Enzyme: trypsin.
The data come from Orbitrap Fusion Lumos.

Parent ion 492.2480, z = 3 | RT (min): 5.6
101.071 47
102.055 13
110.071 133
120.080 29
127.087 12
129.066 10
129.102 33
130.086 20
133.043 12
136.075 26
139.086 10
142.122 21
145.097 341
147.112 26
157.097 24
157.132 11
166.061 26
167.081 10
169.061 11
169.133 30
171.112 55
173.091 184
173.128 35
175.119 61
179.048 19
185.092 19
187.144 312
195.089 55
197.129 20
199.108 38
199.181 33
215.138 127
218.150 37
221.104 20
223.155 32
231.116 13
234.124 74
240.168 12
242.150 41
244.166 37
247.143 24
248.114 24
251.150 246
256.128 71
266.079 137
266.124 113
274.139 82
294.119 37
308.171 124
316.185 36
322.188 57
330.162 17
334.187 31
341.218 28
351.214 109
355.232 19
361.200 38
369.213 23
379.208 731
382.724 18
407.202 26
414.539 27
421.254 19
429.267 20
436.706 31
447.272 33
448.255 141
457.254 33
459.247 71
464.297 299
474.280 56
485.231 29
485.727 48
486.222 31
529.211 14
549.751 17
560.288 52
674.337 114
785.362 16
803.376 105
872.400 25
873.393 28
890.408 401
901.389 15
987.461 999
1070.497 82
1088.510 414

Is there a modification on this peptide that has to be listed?
No modifications to list.

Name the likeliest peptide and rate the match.
* TATITPSENTHFR	99%

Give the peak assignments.
- imm E, 102.055
- imm H, 110.071
- imm F, 120.080
- a2, 145.097
- internal PS-CO, 157.097
- internal PS-H2O, 167.081
- internal TP-CO, 171.112
- b2, 173.091
- y1, 175.119
- internal PS, 185.092
- internal TI-CO, 187.144
- internal TI-H2O, 197.129
- internal TP, 199.108
- internal TI, 215.138
- b3-H2O, 256.128
- b3, 274.139
- internal TIT, 316.185
- y2, 322.188
- b4-H2O, 369.213
- y7-H2O^2+, 436.706
- y3, 459.247
- y8-H2O^2+, 485.231
- y4, 560.288
- y5, 674.337
- y6-H2O, 785.362
- y6, 803.376
- y7-H2O, 872.400
- y7, 890.408
- y8, 987.461
- y9-H2O, 1070.497
- y9, 1088.510

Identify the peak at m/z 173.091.
The signal at m/z 173.091 is annotated b2: the first 2 residues (TA), charge 1+.